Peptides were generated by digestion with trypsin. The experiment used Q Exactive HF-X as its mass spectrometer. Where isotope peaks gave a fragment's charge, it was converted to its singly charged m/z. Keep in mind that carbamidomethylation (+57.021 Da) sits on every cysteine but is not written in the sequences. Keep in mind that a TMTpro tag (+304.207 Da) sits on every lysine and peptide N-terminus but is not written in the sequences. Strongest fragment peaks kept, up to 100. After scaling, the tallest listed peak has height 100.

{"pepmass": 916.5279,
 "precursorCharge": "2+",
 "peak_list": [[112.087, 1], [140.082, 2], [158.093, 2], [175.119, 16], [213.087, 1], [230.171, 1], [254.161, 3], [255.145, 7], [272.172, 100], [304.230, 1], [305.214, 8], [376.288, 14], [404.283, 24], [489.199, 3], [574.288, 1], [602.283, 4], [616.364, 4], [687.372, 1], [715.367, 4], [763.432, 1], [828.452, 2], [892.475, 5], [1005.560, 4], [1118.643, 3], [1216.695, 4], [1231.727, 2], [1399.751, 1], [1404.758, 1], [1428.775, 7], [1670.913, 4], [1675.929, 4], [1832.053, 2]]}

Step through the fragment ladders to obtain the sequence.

The precursor at m/z 916.5279 with charge 2+ has a neutral mass of 1831.041 Da.

y series, read from the C-terminus, beginning at water plus a proton (19.018):
y1 175.119: +156.101 = R
y2 272.172: +97.053 = P
y ion 1216.695: +944.523 = an unassigned stretch
y ion 1428.775: +212.080 = tentatively D + P, order unknown
Difference between MH+ and the last y ion: 403.27 = V with the terminal +304.21

b series | from N-terminus | start H+ (1.007):
b1 404.283: +403.276 = V with the terminal +304.21
b3 616.364: +212.081 = tentatively D + P, order unknown
b4 763.432: +147.068 = F
b5 892.475: +129.043 = E
b6 1005.560: +113.085 = L/I
b7 1118.643: +113.083 = L/I
b8 1231.727: +113.084 = L/I

Given the precursor mass, the b ion at 1231.727 and the y ion at 272.172 break bonds that are 329.16 apart: an unassigned stretch

So far the sequence reads V{212.081}FELLL{329.16}PR, with masses in place of the unread parts. I and L are not distinguished.

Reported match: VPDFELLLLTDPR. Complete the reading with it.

PD weighs 212.080, for the gap of 212.081.
LTD weighs 329.159, for the gap of 329.16.
Total: 1831.042 Da calculated, 1831.041 Da from the precursor.

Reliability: 99%
Identified fragments: 175.119 (y1+); 272.172 (y2+); 1216.695 (y10+); 1428.775 (y12+); 404.283 (b1+); 616.364 (b3+); 763.432 (b4+); 892.475 (b5+); 1005.560 (b6+); 1118.643 (b7+); 1231.727 (b8+); 158.093 (y1-NH3+); 254.161 (y2-H2O+); 255.145 (y2-NH3+); 376.288 (a1+); 1832.053 (prec+); 213.087 (internal PD); 489.199 (internal PDFE); 602.283 (internal PDFEL); 715.367 (internal PDFELL); 112.087 (R-NH3 immonium); 305.214 (intact tag)